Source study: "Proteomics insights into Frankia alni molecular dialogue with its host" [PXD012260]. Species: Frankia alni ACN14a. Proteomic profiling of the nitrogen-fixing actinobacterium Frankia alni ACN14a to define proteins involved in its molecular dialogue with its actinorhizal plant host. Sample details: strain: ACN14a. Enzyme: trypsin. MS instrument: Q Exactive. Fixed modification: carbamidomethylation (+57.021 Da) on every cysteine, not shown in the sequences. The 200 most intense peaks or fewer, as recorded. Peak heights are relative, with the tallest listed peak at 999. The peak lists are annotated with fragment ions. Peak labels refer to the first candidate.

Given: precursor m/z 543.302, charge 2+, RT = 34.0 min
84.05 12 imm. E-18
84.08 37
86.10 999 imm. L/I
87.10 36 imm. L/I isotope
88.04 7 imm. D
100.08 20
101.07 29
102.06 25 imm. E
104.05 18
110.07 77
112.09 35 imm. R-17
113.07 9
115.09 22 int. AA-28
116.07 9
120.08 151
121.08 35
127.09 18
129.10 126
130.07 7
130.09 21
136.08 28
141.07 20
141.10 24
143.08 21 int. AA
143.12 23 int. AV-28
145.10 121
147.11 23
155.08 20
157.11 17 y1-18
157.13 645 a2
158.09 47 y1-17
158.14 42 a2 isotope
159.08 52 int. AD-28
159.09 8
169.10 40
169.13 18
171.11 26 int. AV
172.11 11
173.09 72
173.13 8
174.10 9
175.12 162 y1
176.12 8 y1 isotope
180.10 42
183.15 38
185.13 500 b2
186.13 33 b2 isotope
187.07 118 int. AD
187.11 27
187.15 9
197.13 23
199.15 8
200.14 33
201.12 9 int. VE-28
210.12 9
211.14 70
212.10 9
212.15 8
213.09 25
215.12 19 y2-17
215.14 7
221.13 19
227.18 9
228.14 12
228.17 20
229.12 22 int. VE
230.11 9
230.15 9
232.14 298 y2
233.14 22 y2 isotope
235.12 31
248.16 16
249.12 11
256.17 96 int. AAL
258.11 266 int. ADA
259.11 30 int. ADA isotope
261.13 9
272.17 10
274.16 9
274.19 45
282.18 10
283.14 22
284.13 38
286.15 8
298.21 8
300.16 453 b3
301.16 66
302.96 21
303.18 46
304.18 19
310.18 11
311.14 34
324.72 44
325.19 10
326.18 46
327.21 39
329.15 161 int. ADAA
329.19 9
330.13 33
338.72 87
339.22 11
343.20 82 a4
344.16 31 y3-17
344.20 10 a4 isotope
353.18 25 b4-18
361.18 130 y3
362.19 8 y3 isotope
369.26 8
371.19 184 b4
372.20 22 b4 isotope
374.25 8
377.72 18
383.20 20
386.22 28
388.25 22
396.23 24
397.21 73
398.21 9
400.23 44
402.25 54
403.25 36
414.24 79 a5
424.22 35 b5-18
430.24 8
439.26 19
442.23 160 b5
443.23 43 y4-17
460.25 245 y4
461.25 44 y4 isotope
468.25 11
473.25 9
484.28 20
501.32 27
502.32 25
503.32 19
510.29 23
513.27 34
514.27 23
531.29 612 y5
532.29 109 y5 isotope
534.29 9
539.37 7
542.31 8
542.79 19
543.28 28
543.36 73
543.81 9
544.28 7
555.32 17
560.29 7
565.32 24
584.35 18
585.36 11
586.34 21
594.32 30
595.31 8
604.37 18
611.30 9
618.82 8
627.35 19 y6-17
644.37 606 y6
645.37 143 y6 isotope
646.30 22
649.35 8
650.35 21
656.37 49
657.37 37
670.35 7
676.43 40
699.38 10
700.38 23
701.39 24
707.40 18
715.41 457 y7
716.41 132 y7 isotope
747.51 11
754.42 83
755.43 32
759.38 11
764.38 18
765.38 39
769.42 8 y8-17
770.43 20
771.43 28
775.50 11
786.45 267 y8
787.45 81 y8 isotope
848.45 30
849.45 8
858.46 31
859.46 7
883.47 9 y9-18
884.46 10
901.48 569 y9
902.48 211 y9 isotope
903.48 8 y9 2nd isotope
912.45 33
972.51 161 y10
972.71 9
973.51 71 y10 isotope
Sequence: LADAALAVEGR, almost certain
Modified residues: none; Formula: C46H80N14O16; Calculated mass: 1084.5877 Da; Backbone bonds with an ion: 10 of 10
Further peaks fit a co-eluting peptide: QVVIEMNPR, 2+, precursor 543.29. Ions: b2 (228.14) | y2 (272.17) | b3 (327.21) | y3 (386.22) | y5 (646.30) | y6 (759.38) | y7 (858.46)